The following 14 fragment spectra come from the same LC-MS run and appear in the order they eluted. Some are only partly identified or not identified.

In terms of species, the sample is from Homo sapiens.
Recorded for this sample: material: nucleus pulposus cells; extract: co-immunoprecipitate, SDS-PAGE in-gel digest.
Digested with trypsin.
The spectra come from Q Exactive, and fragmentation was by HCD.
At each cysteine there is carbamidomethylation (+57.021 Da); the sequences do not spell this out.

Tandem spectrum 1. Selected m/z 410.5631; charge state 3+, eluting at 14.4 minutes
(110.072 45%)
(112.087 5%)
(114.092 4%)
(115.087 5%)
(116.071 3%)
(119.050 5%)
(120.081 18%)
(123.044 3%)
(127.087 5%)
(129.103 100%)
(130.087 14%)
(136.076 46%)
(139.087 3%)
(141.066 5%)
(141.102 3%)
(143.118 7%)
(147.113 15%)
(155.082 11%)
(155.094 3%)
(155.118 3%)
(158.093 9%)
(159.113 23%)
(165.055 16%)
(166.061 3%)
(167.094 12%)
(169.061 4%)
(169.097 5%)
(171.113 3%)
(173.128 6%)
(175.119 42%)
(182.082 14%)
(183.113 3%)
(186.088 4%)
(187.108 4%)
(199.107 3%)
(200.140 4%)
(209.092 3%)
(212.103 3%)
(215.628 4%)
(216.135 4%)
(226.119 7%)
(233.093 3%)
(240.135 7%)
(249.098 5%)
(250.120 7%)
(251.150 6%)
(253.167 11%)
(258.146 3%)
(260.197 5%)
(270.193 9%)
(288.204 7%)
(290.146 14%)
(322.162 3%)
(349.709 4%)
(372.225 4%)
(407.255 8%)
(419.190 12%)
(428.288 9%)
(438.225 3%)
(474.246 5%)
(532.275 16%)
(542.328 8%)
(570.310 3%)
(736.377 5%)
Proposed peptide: IRHYKIEDR
Assignment confidence: 0.99
Fragment assignments:
| m/z | ion |
|---|---|
| 175.119 | y1+ |
| 290.146 | y2+ |
| 419.190 | y3+ |
| 532.275 | y4+ |
| 270.193 | b2+ |
| 407.255 | b3+ |
| 570.310 | b4+ |
| 349.709 | b5++ |
| 158.093 | y1-NH3+ |
| 253.167 | b2-NH3+ |
| 127.087 | b2-NH3++ |
| 110.072 | H immonium |
| 112.087 | R-NH3 immonium |
| 136.076 | Y immonium |

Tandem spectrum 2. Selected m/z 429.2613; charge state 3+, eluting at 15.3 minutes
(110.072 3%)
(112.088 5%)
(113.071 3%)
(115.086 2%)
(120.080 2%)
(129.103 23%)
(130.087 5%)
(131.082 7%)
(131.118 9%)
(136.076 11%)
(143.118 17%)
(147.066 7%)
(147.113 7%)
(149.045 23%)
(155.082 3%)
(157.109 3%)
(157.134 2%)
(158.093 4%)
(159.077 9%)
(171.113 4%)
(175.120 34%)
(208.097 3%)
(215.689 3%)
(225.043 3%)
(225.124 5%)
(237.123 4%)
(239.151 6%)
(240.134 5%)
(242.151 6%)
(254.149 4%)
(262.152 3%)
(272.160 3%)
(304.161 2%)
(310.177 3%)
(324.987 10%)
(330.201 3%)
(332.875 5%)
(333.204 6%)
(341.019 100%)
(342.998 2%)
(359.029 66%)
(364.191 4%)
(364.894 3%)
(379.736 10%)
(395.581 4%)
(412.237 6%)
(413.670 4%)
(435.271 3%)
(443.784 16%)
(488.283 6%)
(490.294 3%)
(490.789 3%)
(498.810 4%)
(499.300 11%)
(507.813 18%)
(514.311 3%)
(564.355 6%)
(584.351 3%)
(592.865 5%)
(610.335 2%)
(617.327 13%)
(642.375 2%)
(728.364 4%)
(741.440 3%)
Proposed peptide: TGLQKVQSLRR
Assignment confidence: 0.99
Fragment assignments:
| m/z | ion |
|---|---|
| 175.120 | y1+ |
| 330.201 | y5++ |
| 379.736 | y6++ |
| 443.784 | y7++ |
| 507.813 | y8++ |
| 564.355 | y9++ |
| 592.865 | y10++ |
| 395.581 | y10+++ |
| 159.077 | b2+ |
| 272.160 | b3+ |
| 157.109 | y1-H2O+ |
| 158.093 | y1-NH3+ |
| 514.311 | y4-NH3+ |
| 642.375 | y5-NH3+ |
| 741.440 | y6-NH3+ |
| 435.271 | y7-NH3++ |
| 498.810 | y8-H2O++ |
| 499.300 | y8-NH3++ |
| 584.351 | y10-NH3++ |
| 254.149 | b3-H2O+ |
| 131.082 | a2+ |
| 112.088 | R-NH3 immonium |

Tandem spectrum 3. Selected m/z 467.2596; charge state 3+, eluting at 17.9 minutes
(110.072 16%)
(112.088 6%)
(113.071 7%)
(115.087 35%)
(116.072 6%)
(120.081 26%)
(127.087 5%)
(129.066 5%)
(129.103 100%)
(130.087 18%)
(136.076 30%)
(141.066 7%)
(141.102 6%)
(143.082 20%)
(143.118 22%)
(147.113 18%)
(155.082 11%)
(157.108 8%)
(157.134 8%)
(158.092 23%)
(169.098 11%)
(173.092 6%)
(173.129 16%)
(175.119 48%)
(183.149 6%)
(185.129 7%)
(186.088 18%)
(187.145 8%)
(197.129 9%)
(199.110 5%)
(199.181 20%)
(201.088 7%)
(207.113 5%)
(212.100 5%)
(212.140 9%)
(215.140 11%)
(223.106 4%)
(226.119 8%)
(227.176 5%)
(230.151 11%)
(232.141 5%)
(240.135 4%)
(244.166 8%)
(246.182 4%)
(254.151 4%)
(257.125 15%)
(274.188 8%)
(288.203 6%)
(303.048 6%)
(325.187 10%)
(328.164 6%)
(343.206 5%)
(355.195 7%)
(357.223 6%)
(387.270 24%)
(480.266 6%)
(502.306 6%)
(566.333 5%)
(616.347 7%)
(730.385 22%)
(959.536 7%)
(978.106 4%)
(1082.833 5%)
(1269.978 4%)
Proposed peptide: AANAITKNNDLVR
Assignment confidence: 0.99
Fragment assignments:
| m/z | ion |
|---|---|
| 175.119 | y1+ |
| 274.188 | y2+ |
| 387.270 | y3+ |
| 502.306 | y4+ |
| 616.347 | y5+ |
| 730.385 | y6+ |
| 959.536 | y8+ |
| 480.266 | y8++ |
| 143.082 | b2+ |
| 257.125 | b3+ |
| 328.164 | b4+ |
| 157.108 | y1-H2O+ |
| 158.092 | y1-NH3+ |
| 115.087 | a2+ |
| 112.088 | R-NH3 immonium |

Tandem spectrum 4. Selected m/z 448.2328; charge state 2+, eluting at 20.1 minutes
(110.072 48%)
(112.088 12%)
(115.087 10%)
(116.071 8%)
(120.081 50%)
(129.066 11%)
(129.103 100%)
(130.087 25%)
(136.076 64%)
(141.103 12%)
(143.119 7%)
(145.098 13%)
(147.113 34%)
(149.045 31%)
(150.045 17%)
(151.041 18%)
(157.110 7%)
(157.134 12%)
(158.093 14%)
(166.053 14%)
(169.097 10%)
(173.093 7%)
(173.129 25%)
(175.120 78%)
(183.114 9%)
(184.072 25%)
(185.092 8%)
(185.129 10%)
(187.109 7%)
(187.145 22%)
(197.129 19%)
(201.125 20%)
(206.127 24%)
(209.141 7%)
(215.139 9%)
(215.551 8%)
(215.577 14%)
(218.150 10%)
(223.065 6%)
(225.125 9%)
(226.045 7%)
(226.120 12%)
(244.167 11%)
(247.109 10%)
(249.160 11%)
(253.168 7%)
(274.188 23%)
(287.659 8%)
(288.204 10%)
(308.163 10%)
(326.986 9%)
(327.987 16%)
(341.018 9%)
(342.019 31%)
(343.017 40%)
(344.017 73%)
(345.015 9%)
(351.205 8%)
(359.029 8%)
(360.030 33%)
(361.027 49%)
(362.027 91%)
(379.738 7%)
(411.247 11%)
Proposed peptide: no peptide assigned

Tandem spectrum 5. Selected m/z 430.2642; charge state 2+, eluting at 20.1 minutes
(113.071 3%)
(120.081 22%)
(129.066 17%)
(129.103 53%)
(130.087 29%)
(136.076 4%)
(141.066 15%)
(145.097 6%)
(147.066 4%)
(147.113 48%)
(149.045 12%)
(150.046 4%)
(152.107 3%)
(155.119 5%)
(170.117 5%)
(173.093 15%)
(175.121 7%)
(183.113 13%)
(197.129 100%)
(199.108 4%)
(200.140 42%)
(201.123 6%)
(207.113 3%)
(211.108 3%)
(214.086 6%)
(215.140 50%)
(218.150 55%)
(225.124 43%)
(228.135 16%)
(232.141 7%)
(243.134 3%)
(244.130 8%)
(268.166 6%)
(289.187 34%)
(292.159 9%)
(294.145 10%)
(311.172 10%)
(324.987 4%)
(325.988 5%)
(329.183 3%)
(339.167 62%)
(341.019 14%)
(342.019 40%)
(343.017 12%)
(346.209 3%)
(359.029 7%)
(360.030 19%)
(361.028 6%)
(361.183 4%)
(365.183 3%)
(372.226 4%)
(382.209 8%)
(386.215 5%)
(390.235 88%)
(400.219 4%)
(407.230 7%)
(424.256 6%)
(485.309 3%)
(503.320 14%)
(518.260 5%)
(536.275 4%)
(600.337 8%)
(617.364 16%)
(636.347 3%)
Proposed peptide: KDLKDLK
Assignment confidence: 0.45
Competing matches: KDIKDLK 0.45
Fragment assignments for the first candidate:
| m/z | ion |
|---|---|
| 147.113 | y1+ |
| 503.320 | y4+ |
| 244.130 | b2+ |
| 485.309 | b4+ |
| 600.337 | b5+ |
| 129.103 | y1-H2O+ |
| 130.087 | y1-NH3+ |
| 292.159 | b5-NH3++ |

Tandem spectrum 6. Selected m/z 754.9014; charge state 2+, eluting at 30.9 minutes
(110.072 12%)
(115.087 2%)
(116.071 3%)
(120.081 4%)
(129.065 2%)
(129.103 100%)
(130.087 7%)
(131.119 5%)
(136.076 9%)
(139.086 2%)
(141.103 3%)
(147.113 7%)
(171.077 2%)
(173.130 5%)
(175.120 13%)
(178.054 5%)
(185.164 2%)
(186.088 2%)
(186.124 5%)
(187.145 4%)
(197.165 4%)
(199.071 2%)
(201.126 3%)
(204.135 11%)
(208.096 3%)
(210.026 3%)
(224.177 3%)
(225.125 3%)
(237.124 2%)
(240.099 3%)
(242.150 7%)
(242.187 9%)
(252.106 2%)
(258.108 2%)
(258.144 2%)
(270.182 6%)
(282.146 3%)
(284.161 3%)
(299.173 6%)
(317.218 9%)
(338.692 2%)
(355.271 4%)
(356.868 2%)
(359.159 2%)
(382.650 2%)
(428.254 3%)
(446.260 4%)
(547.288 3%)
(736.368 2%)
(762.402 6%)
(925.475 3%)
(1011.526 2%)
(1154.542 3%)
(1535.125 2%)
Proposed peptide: IKLDNYSTQELGK
Assignment confidence: 0.99
Fragment assignments:
| m/z | ion |
|---|---|
| 147.113 | y1+ |
| 204.135 | y2+ |
| 317.218 | y3+ |
| 446.260 | y4+ |
| 762.402 | y7+ |
| 925.475 | y8+ |
| 1154.542 | y10+ |
| 242.187 | b2+ |
| 355.271 | b3+ |
| 129.103 | y1-H2O+ |
| 130.087 | y1-NH3+ |
| 186.124 | y2-H2O+ |
| 428.254 | y4-H2O+ |
| 224.177 | b2-H2O+ |
| 359.159 | internal TQE |
| 136.076 | Y immonium |

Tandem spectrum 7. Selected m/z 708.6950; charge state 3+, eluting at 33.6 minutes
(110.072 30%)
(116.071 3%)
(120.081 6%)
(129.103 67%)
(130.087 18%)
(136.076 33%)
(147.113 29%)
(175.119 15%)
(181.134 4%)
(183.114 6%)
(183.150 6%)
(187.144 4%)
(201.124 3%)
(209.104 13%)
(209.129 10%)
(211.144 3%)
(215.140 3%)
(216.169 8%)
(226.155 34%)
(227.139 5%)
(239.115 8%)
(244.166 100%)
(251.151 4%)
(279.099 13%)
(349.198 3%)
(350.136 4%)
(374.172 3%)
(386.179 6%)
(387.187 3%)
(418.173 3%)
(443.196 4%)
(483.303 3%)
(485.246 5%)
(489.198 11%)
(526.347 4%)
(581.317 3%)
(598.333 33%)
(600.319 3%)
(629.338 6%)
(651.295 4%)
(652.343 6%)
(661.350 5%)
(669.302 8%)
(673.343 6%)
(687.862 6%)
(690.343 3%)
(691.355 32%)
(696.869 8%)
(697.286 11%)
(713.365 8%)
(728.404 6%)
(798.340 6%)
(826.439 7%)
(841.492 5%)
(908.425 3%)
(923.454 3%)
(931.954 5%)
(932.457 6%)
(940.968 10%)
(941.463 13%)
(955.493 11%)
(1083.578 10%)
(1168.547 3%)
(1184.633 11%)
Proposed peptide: (-17.03)-QVYDAHTKEIDLVNRDPK
Assignment confidence: 0.99
Fragment assignments:
| m/z | ion |
|---|---|
| 147.113 | y1+ |
| 244.166 | y2+ |
| 629.338 | y5+ |
| 728.404 | y6+ |
| 841.492 | y7+ |
| 374.172 | b3+ |
| 489.198 | b4+ |
| 697.286 | b6+ |
| 798.340 | b7+ |
| 1168.547 | b10+ |
| 940.968 | b16++ |
| 129.103 | y1-H2O+ |
| 130.087 | y1-NH3+ |
| 226.155 | y2-H2O+ |
| 227.139 | y2-NH3+ |
| 908.425 | b8-H2O+ |
| 931.954 | b16-H2O++ |
| 932.457 | b16-NH3++ |
| 183.114 | a2+ |
| 669.302 | a6+ |
| 209.104 | internal AH |
| 239.115 | internal HT |
| 279.099 | internal YD |
| 350.136 | internal YDA |
| 386.179 | internal NRD |
| 483.303 | internal LVNR |
| 485.246 | internal VNRD |
| 110.072 | H immonium |
| 136.076 | Y immonium |
| 941.463 | b16++ M+1 |

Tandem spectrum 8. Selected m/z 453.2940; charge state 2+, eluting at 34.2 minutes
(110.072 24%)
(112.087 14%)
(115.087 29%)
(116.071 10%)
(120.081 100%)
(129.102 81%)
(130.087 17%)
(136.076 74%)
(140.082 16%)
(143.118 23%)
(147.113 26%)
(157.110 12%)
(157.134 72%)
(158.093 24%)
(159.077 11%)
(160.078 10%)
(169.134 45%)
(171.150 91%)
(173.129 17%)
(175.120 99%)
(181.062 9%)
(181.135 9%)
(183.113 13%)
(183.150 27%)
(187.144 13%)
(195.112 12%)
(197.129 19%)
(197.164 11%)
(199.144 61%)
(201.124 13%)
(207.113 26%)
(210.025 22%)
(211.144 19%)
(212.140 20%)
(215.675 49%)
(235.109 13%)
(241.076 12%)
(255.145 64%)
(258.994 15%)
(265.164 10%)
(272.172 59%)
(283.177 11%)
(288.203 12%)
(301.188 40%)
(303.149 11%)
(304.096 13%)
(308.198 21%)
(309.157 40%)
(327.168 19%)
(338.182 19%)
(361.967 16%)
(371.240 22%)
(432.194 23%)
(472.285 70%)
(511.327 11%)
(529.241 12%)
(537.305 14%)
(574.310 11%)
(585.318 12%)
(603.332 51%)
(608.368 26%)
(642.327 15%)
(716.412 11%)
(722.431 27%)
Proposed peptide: VVVPPLPGK
Assignment confidence: 0.85
Fragment assignments:
| m/z | ion |
|---|---|
| 147.113 | y1+ |
| 301.188 | y3+ |
| 511.327 | y5+ |
| 608.368 | y6+ |
| 199.144 | b2+ |
| 129.102 | y1-H2O+ |
| 130.087 | y1-NH3+ |
| 283.177 | y3-H2O+ |
| 181.135 | b2-H2O+ |
| 171.150 | a2+ |

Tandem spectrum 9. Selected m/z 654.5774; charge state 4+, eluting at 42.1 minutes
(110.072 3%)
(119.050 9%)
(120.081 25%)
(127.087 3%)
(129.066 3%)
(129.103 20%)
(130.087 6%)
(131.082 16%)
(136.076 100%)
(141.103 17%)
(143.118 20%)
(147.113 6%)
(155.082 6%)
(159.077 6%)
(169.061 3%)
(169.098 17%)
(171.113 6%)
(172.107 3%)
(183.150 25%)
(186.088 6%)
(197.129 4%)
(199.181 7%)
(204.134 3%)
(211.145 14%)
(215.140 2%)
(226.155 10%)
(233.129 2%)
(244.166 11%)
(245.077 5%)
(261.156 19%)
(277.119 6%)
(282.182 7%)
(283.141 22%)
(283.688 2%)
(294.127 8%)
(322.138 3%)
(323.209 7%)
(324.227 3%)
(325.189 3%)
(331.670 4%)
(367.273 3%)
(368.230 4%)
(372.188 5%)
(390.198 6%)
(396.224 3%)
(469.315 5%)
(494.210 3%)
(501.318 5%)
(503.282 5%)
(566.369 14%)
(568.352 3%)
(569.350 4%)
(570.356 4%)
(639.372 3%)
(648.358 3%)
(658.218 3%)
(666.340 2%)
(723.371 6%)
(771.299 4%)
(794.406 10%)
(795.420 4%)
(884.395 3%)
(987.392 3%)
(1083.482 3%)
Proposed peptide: (+42.01)-ADELSEKQVYDAHTKEIDLVNR
Assignment confidence: 0.60
Fragment assignments:
| m/z | ion |
|---|---|
| 501.318 | y4+ |
| 648.358 | y11++ |
| 110.072 | H immonium |
| 136.076 | Y immonium |

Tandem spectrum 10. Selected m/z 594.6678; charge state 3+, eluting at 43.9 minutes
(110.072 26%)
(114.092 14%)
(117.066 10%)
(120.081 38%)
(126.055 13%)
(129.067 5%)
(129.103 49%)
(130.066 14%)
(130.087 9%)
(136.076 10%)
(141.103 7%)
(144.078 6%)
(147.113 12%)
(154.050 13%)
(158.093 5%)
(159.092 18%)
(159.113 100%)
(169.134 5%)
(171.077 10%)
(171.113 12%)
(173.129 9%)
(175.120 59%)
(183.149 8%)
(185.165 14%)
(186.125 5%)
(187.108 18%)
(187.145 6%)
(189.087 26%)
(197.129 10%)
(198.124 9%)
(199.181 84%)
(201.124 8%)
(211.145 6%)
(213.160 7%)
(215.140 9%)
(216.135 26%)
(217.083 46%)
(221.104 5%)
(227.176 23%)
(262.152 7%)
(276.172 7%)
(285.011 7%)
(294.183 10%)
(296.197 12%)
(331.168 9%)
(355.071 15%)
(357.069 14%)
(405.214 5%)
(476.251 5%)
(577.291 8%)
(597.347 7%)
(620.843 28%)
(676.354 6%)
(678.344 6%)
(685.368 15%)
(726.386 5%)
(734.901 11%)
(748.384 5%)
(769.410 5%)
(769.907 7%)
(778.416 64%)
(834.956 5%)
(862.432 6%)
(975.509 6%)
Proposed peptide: LLSVEGSTLREALTHR
Assignment confidence: 0.99
Fragment assignments:
| m/z | ion |
|---|---|
| 175.120 | y1+ |
| 597.347 | y5+ |
| 726.386 | y6+ |
| 620.843 | y11++ |
| 685.368 | y12++ |
| 734.901 | y13++ |
| 778.416 | y14++ |
| 834.956 | y15++ |
| 227.176 | b2+ |
| 158.093 | y1-NH3+ |
| 676.354 | y12-H2O++ |
| 769.907 | y14-NH3++ |
| 296.197 | b3-H2O+ |
| 769.410 | b8-H2O+ |
| 199.181 | a2+ |
| 110.072 | H immonium |

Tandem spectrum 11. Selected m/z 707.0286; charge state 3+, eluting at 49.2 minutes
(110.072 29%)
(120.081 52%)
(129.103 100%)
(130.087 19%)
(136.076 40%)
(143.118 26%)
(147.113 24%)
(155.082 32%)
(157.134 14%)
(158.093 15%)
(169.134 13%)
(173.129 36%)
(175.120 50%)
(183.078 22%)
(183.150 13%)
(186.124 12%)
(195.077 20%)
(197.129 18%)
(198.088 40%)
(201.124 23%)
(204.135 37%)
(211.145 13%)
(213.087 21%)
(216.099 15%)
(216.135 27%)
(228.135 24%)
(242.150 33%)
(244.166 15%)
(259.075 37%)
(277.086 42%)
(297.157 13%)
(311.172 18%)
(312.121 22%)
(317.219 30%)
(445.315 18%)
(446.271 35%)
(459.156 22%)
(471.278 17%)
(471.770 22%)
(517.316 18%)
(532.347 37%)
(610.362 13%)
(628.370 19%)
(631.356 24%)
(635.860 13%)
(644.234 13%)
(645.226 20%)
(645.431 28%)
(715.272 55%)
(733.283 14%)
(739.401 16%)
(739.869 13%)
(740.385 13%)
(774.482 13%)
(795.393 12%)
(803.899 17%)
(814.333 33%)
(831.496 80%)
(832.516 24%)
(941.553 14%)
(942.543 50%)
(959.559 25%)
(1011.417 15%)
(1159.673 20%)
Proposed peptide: QAEM(+15.99)EGAVQSIQGELSKLGK
Assignment confidence: 0.99
Fragment assignments:
| m/z | ion |
|---|---|
| 147.113 | y1+ |
| 204.135 | y2+ |
| 317.219 | y3+ |
| 445.315 | y4+ |
| 532.347 | y5+ |
| 645.431 | y6+ |
| 831.496 | y8+ |
| 959.559 | y9+ |
| 1159.673 | y11+ |
| 733.283 | b7+ |
| 129.103 | y1-H2O+ |
| 130.087 | y1-NH3+ |
| 186.124 | y2-H2O+ |
| 941.553 | y9-H2O+ |
| 471.278 | y9-H2O++ |
| 471.770 | y9-NH3++ |
| 635.860 | y12-NH3++ |
| 183.078 | b2-NH3+ |
| 312.121 | b3-NH3+ |
| 459.156 | b4-NH3+ |
| 644.234 | b6-H2O+ |
| 645.226 | b6-NH3+ |
| 715.272 | b7-H2O+ |
| 228.135 | internal GAV |

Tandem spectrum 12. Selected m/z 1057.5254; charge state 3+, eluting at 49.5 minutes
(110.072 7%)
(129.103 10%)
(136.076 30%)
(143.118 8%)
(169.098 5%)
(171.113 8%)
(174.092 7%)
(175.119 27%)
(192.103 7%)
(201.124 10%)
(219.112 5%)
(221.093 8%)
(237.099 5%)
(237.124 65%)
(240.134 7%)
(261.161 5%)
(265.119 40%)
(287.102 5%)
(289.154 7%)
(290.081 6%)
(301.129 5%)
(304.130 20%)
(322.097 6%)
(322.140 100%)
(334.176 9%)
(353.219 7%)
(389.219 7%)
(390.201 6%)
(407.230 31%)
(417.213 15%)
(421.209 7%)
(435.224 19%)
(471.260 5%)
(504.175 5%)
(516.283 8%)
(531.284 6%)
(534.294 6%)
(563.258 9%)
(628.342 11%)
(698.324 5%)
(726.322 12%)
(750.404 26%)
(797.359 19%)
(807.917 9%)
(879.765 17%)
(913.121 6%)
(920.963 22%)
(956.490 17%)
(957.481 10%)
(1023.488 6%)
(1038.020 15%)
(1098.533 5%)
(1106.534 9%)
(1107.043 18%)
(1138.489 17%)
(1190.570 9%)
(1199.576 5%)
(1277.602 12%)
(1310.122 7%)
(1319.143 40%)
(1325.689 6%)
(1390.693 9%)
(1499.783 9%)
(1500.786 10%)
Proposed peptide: TYGLVPAAGEHYAPEDSSNSYYVVAVVRR
Assignment confidence: 0.90
Fragment assignments:
| m/z | ion |
|---|---|
| 175.119 | y1+ |
| 750.404 | y13++ |
| 807.917 | y14++ |
| 920.963 | y16++ |
| 956.490 | y17++ |
| 1038.020 | y18++ |
| 1199.576 | y21++ |
| 1319.143 | y24++ |
| 265.119 | b2+ |
| 322.140 | b3+ |
| 435.224 | b4+ |
| 534.294 | b5+ |
| 1190.570 | y21-H2O++ |
| 304.130 | b3-H2O+ |
| 417.213 | b4-H2O+ |
| 516.283 | b5-H2O+ |
| 237.124 | a2+ |
| 407.230 | a4+ |
| 143.118 | internal GL-CO |
| 169.098 | internal PA |
| 171.113 | internal GL |
| 221.093 | internal YG |
| 240.134 | internal PAA |
| 301.129 | internal HY |
| 334.176 | internal YGL |
| 563.258 | internal PAAGEH |
| 110.072 | H immonium |
| 136.076 | Y immonium |

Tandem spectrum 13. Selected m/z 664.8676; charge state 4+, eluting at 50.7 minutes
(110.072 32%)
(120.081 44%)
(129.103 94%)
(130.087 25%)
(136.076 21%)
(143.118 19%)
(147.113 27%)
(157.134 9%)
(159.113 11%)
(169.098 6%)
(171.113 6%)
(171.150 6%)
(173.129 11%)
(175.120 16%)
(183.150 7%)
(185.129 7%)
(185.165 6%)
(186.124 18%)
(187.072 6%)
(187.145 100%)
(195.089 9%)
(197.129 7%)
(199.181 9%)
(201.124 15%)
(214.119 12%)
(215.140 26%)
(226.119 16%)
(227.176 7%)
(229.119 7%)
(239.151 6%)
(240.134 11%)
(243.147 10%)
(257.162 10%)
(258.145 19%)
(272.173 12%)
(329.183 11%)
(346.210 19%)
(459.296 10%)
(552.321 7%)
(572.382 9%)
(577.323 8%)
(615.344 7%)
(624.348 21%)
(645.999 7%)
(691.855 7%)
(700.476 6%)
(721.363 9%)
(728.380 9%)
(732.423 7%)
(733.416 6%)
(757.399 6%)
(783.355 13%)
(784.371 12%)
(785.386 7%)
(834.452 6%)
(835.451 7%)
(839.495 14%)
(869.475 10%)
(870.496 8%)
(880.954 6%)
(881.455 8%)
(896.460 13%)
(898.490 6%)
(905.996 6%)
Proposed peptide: TLNVNKIIALGHSGFEM(+15.99)DKLIAQK
Assignment confidence: 0.90
Fragment assignments:
| m/z | ion |
|---|---|
| 147.113 | y1+ |
| 346.210 | y3+ |
| 459.296 | y4+ |
| 572.382 | y5+ |
| 700.476 | y6+ |
| 691.855 | y12++ |
| 880.954 | y16++ |
| 215.140 | b2+ |
| 329.183 | b3+ |
| 129.103 | y1-H2O+ |
| 130.087 | y1-NH3+ |
| 257.162 | y2-H2O+ |
| 258.145 | y2-NH3+ |
| 197.129 | b2-H2O+ |
| 187.145 | a2+ |
| 110.072 | H immonium |
| 120.081 | F immonium |
| 881.455 | y16++ M+1 |

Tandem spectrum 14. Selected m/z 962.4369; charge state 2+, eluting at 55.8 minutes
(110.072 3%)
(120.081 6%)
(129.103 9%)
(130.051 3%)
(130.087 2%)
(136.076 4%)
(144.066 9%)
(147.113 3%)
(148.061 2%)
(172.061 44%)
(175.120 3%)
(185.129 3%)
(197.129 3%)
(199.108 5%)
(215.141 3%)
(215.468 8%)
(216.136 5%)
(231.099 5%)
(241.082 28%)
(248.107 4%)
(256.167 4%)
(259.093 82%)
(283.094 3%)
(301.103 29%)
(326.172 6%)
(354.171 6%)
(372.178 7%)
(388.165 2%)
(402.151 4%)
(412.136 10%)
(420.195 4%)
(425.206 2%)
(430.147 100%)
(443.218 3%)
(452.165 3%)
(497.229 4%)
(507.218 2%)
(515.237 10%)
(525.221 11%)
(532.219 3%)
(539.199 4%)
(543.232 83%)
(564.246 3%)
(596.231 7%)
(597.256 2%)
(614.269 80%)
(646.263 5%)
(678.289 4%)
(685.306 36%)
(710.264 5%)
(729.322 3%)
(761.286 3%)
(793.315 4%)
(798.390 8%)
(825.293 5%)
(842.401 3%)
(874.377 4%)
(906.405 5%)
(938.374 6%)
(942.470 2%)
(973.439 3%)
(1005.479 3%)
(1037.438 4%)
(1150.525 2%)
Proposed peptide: unknown